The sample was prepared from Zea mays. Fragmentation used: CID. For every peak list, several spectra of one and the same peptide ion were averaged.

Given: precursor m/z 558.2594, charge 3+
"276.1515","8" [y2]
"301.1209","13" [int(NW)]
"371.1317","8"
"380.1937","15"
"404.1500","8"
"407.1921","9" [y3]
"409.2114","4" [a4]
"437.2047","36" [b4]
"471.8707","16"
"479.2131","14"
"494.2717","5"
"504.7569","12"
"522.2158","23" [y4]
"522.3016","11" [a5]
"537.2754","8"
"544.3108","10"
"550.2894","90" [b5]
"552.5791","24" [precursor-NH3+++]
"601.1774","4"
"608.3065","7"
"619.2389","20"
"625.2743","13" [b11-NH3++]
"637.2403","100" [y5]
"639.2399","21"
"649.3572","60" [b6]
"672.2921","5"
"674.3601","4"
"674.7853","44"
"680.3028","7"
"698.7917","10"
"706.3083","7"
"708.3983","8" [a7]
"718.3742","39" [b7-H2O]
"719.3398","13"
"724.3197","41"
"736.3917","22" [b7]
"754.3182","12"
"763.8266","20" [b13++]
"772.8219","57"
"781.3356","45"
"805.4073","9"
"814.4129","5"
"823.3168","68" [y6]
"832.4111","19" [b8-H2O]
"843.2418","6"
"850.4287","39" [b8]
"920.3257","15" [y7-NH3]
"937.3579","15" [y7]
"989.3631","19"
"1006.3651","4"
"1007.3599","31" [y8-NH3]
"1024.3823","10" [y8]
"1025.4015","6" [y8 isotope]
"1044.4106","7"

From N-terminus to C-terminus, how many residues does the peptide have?
Residues: 14.

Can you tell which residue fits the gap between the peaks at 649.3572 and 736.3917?
The residue matching the gap of 87.0345 is serine (S), residue mass 87.0320.

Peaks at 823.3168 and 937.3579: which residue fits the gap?
The residue mass of asparagine (N) is 114.0429, which matches the gap of 114.0411.

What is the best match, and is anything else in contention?
* IEHGIVSNWDDMEK	0.99

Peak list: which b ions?
b4, b5, b6, b7, b8 and b13.

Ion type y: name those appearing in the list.
y2, y3, y4, y5, y6, y7 and y8.